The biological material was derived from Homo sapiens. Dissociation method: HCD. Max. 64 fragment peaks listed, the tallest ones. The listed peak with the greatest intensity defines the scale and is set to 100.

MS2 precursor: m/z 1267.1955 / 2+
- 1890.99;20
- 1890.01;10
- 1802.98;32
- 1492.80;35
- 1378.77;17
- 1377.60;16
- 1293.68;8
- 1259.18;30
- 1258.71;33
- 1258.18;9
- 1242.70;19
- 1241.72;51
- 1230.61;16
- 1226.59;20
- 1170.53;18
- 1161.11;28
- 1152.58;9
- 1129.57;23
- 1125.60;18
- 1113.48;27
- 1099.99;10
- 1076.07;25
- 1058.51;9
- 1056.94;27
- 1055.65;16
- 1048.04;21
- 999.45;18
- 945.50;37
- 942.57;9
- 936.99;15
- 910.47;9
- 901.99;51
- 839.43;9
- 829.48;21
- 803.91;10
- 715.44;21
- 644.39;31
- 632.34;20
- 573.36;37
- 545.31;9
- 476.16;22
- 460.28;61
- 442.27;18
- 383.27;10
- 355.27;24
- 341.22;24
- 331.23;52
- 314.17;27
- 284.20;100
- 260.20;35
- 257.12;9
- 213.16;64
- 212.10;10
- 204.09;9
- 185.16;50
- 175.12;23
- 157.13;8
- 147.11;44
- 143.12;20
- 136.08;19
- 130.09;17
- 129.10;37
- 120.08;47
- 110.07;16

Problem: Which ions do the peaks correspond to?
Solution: imm. H 110.07; imm. F 120.08; y1-H2O 129.10; y1-NH3 130.09; y1 147.11; a2 185.16; int(PN) 212.10; b2 213.16; int(NAA) 257.12; y2 260.20; b3 284.20; int(AIE) 314.17; y3 331.23; int(LLN) 341.22; a4 355.27; b4 383.27; y4-H2O 442.27; y4 460.28; y5 573.36; y6 644.39; y7 715.44; y8 829.48; y17^2+ 901.99; b19-NH3^2+ 936.99; y9 942.57; b19^2+ 945.50; y10 1055.65; y21^2+ 1076.07; y22^2+ 1125.60; y23-NH3^2+ 1152.58; y23^2+ 1161.11; y12 1241.72; parent-H2O^2+ 1258.18; y13 1378.77; y14 1492.80; y17 1802.98; b19 1890.01

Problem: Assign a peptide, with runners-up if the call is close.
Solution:
1) LVAVGGFSPNVNHGELLNAAIEALK: very strong, 99%